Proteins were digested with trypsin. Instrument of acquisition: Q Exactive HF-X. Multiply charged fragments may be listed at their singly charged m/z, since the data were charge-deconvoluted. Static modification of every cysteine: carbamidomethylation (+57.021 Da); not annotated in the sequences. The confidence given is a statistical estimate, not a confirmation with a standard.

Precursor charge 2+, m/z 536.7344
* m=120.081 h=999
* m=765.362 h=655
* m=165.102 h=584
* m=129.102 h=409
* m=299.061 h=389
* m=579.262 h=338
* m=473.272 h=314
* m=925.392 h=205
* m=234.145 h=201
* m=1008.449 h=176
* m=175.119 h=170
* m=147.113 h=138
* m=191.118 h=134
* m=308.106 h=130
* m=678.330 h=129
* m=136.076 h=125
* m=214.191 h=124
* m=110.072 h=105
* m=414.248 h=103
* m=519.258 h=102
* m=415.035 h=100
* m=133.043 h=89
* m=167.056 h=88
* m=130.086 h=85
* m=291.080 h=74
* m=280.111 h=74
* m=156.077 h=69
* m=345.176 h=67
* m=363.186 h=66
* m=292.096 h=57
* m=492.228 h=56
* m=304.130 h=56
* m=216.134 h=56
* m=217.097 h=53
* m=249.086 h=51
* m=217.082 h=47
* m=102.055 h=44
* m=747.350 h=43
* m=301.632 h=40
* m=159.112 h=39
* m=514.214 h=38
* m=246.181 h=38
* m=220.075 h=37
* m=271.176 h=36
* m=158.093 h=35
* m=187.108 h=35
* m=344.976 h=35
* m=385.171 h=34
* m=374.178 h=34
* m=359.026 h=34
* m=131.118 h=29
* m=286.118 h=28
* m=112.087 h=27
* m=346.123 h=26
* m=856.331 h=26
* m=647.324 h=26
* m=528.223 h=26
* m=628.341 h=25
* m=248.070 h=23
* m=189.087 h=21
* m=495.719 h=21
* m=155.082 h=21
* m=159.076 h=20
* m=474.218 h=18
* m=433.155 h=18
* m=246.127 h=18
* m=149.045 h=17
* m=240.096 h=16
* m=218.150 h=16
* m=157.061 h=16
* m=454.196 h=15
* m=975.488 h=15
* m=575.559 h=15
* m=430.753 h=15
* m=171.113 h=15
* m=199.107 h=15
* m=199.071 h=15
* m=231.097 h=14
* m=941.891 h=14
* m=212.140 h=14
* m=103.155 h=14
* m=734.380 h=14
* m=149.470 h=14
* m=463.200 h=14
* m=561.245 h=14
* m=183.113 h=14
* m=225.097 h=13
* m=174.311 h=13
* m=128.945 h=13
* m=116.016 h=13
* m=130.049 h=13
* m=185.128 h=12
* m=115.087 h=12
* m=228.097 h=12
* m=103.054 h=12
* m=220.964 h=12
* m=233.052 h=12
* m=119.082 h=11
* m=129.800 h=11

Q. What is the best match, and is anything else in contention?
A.
1. FCSVSEESK [near certain, 99%]

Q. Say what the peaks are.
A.
102.06	Imm-E
120.08	Imm-F
129.10	y1-18
130.09	y1-17
133.04	Imm-C(cam)
147.11	y1
159.11	int(SV-28)
187.11	int(SV)
189.09	int(SE-28)
199.07	int(SE-18)
216.13	y2-18
217.08	int(SE)
220.08	int(CS-28)
234.15	y2
248.07	int(CS)
280.11	a2
308.11	b2
345.18	y3-18
346.12	int(SEE)
363.19	y3
374.18	y7-18(2+)
433.16	int(SEES)
454.20	y8-18(2+)
463.20	y8(2+)
474.22	y4-18
492.23	y4
528.22	prec-17(2+)
579.26	y5
678.33	y6
747.35	y7-18
765.36	y7
925.39	y8

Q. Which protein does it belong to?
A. Inactive serine protease 35 (prss35.L, A0A1L8G9B6), residues 329 to 337.

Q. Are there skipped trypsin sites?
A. The peptide contains none.

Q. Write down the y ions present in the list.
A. y1, y2, y3, y4, y5, y6, y7 and y8.

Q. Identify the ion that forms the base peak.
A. The signal at m/z 120.081 is annotated Imm-F: the immonium ion of phenylalanine.